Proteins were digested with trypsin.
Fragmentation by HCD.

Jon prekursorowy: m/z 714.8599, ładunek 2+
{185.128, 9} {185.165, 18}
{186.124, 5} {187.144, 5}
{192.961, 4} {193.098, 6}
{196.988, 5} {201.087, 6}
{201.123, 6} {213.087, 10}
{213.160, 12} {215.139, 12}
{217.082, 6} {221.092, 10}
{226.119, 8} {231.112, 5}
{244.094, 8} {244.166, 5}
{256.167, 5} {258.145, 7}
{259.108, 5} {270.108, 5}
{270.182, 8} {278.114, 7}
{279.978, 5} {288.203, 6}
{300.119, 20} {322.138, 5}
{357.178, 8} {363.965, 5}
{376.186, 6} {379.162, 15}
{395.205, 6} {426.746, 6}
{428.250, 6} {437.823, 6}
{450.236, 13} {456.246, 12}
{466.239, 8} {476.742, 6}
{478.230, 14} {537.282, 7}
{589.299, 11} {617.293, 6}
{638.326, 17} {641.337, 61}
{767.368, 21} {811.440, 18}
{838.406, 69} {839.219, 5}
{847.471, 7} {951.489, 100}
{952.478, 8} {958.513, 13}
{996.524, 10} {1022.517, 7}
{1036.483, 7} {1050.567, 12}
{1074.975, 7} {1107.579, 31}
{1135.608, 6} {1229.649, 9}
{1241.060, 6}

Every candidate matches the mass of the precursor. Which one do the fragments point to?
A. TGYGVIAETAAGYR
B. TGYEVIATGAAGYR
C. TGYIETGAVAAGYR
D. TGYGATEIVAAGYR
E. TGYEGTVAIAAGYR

Selected: A, TGYGVIAETAAGYR. Matching b and y ions: 12 for A, 5 for B, 5 for C, 7 for D and 5 for E.

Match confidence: very high
Interpreted peaks:
- 185.128: IA internal
- 185.165: VI-28 internal
- 193.098: GY-28 internal
- 201.087: AE internal
- 213.160: VI internal
- 221.092: GY internal
- 270.182: GVI internal
- 278.114: GYG internal
- 322.138: b3
- 379.162: b4
- 395.205: y3
- 450.236: a5
- 466.239: y4
- 478.230: b5
- 537.282: y5
- 638.326: y6
- 767.368: y7
- 838.406: y8
- 951.489: y9
- 1050.567: y10
- 1107.579: y11